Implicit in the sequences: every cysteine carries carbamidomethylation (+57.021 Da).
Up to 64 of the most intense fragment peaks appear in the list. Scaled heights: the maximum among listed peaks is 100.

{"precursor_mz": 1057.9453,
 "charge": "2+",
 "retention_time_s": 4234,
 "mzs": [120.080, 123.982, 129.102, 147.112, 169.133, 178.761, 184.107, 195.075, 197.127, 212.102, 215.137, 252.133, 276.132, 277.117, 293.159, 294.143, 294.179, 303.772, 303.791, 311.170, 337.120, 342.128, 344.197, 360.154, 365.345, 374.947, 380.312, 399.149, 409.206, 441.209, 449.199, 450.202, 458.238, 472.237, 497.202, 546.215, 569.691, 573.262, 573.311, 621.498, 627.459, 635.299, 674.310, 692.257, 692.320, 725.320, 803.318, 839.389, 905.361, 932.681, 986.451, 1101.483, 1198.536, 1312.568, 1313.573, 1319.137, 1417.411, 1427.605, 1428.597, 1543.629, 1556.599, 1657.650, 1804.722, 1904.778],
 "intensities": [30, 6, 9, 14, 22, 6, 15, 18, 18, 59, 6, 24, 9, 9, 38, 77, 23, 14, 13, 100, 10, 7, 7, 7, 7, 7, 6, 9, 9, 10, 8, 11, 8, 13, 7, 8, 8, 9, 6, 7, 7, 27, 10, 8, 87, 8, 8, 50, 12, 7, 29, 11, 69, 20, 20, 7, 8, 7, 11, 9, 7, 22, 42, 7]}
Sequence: NPVFDDDNPDFFGPEDFK 0.99
Formula: C97H127N21O33 | Calculated mass: 2113.8905 Da | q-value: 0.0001 | Residues whose order the peaks leave open: N1-P2, P14-E15
Annotation: F immonium at 120.080, y_1-H2O at 129.102, y_1 at 147.112, internal PV-CO at 169.133, a_2 at 184.107, b_2-NH3 at 195.075, internal PV at 197.127, b_2 at 212.102, b_3-H2O at 293.159, b_3-NH3 at 294.143, y_2 at 294.179, b_3 at 311.170, internal PED at 342.128, internal PVF at 344.197, internal PDF at 360.154, internal GPED at 399.149, y_3 at 409.206, b_4-NH3 at 441.209, b_4 at 458.238, b_5 at 573.262, y_5 at 635.299, y_6-H2O at 674.310, y_6 at 692.320, b_7 at 803.318, y_7 at 839.389, y_8 at 986.451, y_9 at 1101.483, y_10 at 1198.536, y_11 at 1312.568, y_11 isotope at 1313.573, y_12 at 1427.605, y_12 isotope at 1428.597, y_14 at 1657.650, y_15 at 1804.722

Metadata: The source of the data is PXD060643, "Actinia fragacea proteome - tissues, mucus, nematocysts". The sample was sourced from Actinia fragacea. Sample conditions: extract: SDT buffer protein extract, trypsin digest. The proteins underwent trypsin digestion. Instrument: Q Exactive HF; fragmentation: HCD.